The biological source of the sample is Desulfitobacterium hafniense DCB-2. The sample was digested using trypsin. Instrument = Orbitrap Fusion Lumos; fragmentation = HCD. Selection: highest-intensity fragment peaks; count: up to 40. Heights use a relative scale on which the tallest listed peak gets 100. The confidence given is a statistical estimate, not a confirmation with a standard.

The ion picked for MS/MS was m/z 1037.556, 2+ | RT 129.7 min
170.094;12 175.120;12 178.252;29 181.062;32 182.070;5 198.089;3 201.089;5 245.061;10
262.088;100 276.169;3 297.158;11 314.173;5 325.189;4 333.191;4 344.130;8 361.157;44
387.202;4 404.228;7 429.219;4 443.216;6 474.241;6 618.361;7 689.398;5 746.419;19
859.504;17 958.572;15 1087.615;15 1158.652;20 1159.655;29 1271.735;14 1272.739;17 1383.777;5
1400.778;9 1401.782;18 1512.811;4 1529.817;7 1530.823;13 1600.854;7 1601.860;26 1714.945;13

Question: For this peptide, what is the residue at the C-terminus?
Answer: Arginine [R].

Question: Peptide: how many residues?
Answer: Peptide length = 20 residues.

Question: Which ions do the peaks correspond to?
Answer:
y1	175.120
y2	276.169
y3	333.191
y4	404.228
y6	618.361
y7	689.398
y8	746.419
y9	859.504
y10	958.572
y11	1087.615
y12	1158.652
y13	1271.735
y14	1400.778
y15	1529.817
y16	1600.854
b2	262.088
b3	361.157
b4	474.241
y4-NH3	387.202
y15-NH3	1512.811
b2-CH4SO	198.089
b2-NH3	245.061
b3-CH4SO	297.158
b3-NH3	344.130
int. AE	201.089
int. LAE	314.173
int. LAEE	443.216
y13 13C	1272.739

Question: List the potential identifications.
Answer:
1. NM[+15.9949]VLAEELAEVLGATLAGTR (0.99)